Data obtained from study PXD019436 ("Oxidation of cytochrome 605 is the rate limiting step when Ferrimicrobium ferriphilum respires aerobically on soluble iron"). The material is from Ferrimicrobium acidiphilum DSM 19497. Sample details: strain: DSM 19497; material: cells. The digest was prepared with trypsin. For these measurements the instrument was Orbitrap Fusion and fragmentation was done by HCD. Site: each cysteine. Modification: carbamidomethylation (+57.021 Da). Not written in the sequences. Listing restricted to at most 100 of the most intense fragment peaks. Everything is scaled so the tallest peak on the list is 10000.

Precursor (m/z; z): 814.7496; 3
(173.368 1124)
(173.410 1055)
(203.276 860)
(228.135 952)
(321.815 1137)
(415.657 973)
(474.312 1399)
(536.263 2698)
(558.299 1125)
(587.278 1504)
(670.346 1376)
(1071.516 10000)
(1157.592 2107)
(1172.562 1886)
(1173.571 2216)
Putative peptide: LGGVTQNPYLNLTPETWYFTK [90%]
Mods: none; Formula: C115H168N26O33; Monoisotopic mass: 2441.2267 Da; Precursor mass error: +0.1 ppm; Matched intensity: 74%; Bonds covered: 6 of 20; Protein match: Periplasmic oligopeptide-binding protein (oppA, A0A0D8FXN5); Protein's organism: Ferrimicrobium acidiphilum; Neutral mass: 2441.227 Da
Ion assignments: 228.135 is b3 | 536.263 is y8++ | 558.299 is y4 | 670.346 is b7 | 1071.516 is y8 | 1157.592 is b11 | 1172.562 is y9 | 1173.571 is y9 isotope